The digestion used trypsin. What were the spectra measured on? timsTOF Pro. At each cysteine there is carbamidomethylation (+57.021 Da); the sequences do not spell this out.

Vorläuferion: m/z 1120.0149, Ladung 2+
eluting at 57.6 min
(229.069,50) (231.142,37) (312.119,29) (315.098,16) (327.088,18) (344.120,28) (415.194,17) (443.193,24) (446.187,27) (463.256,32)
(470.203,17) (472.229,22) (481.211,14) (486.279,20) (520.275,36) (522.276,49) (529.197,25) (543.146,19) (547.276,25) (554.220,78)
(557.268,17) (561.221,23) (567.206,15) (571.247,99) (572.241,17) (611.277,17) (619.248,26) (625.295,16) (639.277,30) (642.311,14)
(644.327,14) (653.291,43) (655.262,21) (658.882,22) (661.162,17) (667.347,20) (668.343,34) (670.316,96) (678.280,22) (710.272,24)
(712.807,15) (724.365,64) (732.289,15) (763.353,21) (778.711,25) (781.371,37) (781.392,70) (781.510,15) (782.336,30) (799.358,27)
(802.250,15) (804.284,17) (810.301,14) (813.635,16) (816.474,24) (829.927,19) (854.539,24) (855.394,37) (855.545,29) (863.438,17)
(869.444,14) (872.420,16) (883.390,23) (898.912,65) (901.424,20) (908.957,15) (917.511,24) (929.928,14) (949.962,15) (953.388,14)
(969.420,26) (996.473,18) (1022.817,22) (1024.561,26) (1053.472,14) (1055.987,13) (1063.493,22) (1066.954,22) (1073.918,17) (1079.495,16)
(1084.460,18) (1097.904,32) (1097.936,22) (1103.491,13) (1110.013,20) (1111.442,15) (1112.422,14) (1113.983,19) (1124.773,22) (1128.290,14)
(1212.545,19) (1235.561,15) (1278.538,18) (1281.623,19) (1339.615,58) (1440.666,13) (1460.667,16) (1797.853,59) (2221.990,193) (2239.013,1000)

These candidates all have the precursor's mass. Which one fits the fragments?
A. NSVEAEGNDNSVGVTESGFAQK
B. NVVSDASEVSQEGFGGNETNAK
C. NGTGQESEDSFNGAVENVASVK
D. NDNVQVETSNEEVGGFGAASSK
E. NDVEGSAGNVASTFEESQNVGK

D

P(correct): 99%
Marked peaks:
2239.013  precursor
571.247  b5
670.316  b6
554.220  b5-17
781.392  y9
898.912  y18^2
724.365  y8
1339.615  y14
653.291  b6-17
520.275  y6
463.256  y5
782.336  b7-17
344.120  b3
799.358  b7
969.420  b9-18
443.193  b4
883.390  b8-17
667.347  y7
996.473  y20-18^2
327.088  b3-17
1084.460  b10-17
415.194  a4
863.438  y10-17
1235.561  y13-17
1440.666  y15